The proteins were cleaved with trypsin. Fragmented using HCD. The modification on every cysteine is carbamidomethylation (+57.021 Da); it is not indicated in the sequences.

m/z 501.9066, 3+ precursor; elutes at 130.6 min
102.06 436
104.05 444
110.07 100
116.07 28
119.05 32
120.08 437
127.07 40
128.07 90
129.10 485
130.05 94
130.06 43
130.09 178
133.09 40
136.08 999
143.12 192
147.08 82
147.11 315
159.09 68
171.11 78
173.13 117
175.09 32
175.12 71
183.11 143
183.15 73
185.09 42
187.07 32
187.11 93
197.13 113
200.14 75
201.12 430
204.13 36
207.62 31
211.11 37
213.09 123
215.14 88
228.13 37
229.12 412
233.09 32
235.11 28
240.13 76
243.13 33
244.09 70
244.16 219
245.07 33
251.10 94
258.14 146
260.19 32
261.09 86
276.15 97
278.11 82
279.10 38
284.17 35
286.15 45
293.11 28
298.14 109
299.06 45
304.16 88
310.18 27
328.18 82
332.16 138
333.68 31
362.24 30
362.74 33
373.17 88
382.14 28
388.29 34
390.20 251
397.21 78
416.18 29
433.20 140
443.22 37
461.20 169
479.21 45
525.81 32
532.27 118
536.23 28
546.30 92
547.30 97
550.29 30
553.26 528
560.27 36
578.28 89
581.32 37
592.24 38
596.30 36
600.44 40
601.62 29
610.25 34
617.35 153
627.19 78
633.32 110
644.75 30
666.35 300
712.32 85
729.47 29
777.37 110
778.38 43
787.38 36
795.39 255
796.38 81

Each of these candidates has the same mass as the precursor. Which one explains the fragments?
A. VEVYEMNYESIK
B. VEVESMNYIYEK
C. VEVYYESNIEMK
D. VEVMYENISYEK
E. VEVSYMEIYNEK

E, that is, VEVSYMEIYNEK. Counting the matched b and y ions gives 4 for A, 4 for B, 3 for C, 4 for D and 10 for E.

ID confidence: near certain, 99%
Annotated peaks:
imm E 102.06
imm M 104.05
y1-H2O 129.10
y1-NH3 130.09
imm Y 136.08
y1 147.11
int(VS) 187.11
a2 201.12
b2-H2O 211.11
int(EI-CO) 215.14
b2 229.12
int(ME-CO) 233.09
int(EI) 243.13
int(NE) 244.09
int(SY) 251.10
y2-H2O 258.14
int(ME) 261.09
y2 276.15
int(YN) 278.11
b3-H2O 310.18
b3 328.18
y5^2 333.68
y3-NH3 373.17
int(SYM) 382.14
y3 390.20
b4-H2O 397.21
int(EVSY) 479.21
y4-NH3 536.23
a5 550.29
y4 553.26
b5-H2O 560.27
b5 578.28
y5 666.35
y6-H2O 777.37
y6 795.39